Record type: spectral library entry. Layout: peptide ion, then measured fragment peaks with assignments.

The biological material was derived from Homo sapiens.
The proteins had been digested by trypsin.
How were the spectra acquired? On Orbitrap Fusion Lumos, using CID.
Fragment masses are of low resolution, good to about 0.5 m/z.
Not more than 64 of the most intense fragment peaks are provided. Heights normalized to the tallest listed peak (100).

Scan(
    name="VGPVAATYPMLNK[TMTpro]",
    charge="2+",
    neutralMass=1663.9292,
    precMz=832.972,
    m_z=[424.31, 451.41, 495.30, 549.12, 549.98, 565.38, 578.40, 591.92, 592.92, 594.18, 596.30, 611.42, 612.39, 648.04, 649.63, 656.96, 678.41, 696.24, 698.57, 700.04, 719.96, 724.55, 741.38, 742.32, 754.90, 759.40, 760.37, 777.37, 797.08, 798.07, 799.25, 801.04, 806.81, 810.65, 811.70, 812.79, 815.11, 816.36, 820.11, 820.96, 821.84, 824.14, 826.71, 878.32, 886.59, 896.36, 906.54, 907.61, 934.41, 935.09, 943.38, 1004.73, 1023.46, 1069.64, 1100.58, 1169.16, 1170.64, 1171.69, 1183.41, 1185.56, 1214.55, 1241.77, 1312.69, 1399.59],
    h=[4, 8, 5, 5, 12, 8, 9, 4, 11, 2, 3, 13, 5, 4, 3, 7, 4, 4, 3, 3, 7, 4, 40, 9, 6, 33, 5, 5, 2, 12, 3, 3, 7, 3, 10, 3, 11, 5, 3, 4, 3, 27, 3, 3, 3, 5, 100, 11, 4, 3, 10, 8, 3, 23, 4, 3, 17, 4, 3, 3, 3, 10, 9, 7],
    assignment=["b5", "y1", "b6", "", "", "y2", "b7-18", "", "", "", "b7", "", "", "", "", "y9^2+", "y3", "", "", "", "", "", "b8-18", "b8-18 M+1", "y11^2+", "b8", "b8 M+1", "", "", "", "", "", "", "", "", "", "", "", "", "", "", "precursor-18^2+", "", "", "", "", "y5", "y5 M+1", "", "", "", "", "", "y6", "b11", "", "y7", "y7 M+1", "", "", "b12", "y8", "y9", ""]
)
Assignment confidence: confident, 99%